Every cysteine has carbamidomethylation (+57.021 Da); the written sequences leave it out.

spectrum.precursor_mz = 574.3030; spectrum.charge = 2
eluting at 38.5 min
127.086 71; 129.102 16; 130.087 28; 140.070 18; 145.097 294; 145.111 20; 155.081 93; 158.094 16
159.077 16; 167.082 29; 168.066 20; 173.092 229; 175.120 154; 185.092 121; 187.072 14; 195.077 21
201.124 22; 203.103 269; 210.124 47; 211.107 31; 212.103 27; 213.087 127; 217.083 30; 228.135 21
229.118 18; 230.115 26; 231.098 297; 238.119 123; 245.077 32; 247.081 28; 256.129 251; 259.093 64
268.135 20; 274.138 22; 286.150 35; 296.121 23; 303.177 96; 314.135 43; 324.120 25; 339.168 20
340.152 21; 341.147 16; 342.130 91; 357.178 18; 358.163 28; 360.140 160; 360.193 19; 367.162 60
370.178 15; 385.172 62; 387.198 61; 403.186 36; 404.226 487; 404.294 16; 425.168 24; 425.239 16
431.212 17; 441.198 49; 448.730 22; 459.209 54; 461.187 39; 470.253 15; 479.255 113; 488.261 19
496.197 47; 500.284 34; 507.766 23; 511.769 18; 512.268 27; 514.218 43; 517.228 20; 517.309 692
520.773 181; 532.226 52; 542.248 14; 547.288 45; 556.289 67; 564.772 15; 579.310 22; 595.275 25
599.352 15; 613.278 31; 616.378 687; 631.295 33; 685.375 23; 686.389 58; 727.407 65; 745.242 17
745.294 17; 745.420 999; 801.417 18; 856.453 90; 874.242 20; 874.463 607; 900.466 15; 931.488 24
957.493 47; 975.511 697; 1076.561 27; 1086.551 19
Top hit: ATTEEVITQR
Confidence: firm, 99%
Modified residues: none
Calculated monoisotopic mass: 1146.5881 Da
Precursor error: +2.9 ppm
Matched intensity: 82%
Protein: Calponin-homology (CH) domain-containing protein (RvY_05566-1, A0A1D1UVH0)
Position in protein: 1381-1390
Observed mass: 1146.591 Da
Residues whose order the peaks leave open: none
Ion assignments:
mz,ion
145.097,a2
155.081,b2-H2O
158.094,y1-NH3
173.092,b2
175.120,y1
185.092,int TT-H2O
201.124,int EV-CO
203.103,int TT
211.107,int EV-H2O
212.103,int TQ-H2O
213.087,int TE-H2O
229.118,int EV
230.115,int TQ
231.098,int TE
256.129,b3-H2O
259.093,int EE
274.138,b3
286.150,y2-NH3
303.177,y2
340.152,int EEV-H2O
342.130,int TEE-H2O
358.163,int EEV
360.140,int TEE
385.172,b4-H2O
387.198,y3-NH3
403.186,b4
404.226,y3
459.209,int TEEV
461.187,int TTEE
479.255,y8-H2O++
488.261,y8++
500.284,y4-NH3
514.218,b5-H2O
517.309,y4
532.226,b5
599.352,y5-NH3
613.278,b6-H2O
616.378,y5
631.295,b6
727.407,y6-H2O
745.420,y6
856.453,y7-H2O
874.463,y7
957.493,y8-H2O
975.511,y8
1076.561,y9

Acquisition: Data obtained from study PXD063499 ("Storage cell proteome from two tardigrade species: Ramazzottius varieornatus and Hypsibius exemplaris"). The study's record names Ramazzottius varieornatus and Hypsibius exemplaris. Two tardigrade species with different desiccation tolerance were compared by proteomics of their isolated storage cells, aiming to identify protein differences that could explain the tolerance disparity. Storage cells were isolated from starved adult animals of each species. Experimental condition: material: storage cells; treatment: starved 48 h. For digestion, trypsin was used. Instrument and fragmentation method: Orbitrap Exploris 480, HCD.